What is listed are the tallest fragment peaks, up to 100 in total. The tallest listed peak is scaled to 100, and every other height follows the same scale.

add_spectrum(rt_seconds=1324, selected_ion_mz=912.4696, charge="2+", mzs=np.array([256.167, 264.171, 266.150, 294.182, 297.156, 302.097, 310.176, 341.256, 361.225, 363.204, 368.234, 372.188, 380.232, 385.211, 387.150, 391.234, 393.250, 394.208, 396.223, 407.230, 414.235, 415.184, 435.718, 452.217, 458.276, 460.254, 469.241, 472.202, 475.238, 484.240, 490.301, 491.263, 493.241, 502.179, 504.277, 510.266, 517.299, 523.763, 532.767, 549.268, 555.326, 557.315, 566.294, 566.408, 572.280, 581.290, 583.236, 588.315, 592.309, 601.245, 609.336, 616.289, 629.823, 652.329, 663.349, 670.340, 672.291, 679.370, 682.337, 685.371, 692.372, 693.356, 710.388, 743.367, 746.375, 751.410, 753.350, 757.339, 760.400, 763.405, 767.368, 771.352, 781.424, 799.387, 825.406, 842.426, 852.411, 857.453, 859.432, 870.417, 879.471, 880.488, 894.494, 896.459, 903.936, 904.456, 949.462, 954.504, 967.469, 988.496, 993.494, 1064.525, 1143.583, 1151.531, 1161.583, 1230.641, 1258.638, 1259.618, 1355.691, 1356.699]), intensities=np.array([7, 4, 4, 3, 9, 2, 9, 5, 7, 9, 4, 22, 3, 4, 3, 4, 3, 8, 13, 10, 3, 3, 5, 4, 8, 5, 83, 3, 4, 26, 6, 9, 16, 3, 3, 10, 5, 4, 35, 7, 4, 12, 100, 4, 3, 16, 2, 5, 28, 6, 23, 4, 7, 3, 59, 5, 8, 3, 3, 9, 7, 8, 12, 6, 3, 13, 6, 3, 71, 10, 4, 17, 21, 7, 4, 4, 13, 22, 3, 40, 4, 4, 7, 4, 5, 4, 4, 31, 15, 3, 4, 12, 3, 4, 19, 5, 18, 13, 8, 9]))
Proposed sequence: VVGLDGEEAPPPPPPPAQG
Conf.: good, 90%
Modifications: none | Elemental formula: C82H126N20O27 | Mass error: +8.0 ppm | Intensity explained: 57% | Backbone bonds with an ion: 10 of 18 | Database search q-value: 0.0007 | Cleavage: one end was not made by the enzyme | Residues the ladder does not order: V1-G3, L4-E7, P16-G19
Fragment assignments:
256.167: b3
266.150: int. APP
297.156: int. PAQ
302.097: int. DGE
363.204: int. APPP
372.188: y4
385.211: int. VGLD
387.150: int. GEEA
394.208: int. PPAQ
415.184: int. LDGE
452.217: y5-NH3
460.254: int. PPPPA
469.241: y5
491.263: int. PPPAQ
549.268: y6-NH3
566.294: y6
588.315: int. PPPPAQ
652.329: b7-H2O
663.349: y7
670.340: b7
743.367: y8-NH3
760.400: y8
799.387: b8
842.426: a9
852.411: b9-H2O
857.453: y9
870.417: b9
903.936: precursor-NH3^2
949.462: b10-H2O
954.504: y10
967.469: b10
1064.525: b11
1143.583: b12-H2O
1161.583: b12
1230.641: a13
1258.638: b13
1355.691: b14
1356.699: b14 13C

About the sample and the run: Taxon: Myxococcus xanthus. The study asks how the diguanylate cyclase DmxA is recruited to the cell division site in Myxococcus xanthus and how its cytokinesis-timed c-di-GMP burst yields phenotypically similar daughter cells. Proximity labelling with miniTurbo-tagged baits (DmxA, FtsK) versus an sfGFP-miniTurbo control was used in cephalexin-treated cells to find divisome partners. The sample: material: cells; treatment: biotin 100 µM and cephalexin 35 µg/ml; time: 4 h; medium: 1% CTT liquid medium; extract: streptavidin enrichment of biotinylated proteins, on-bead tryptic digest. enzyme=trypsin. Precursors were fragmented using HCD; instrument: Orbitrap Exploris 480.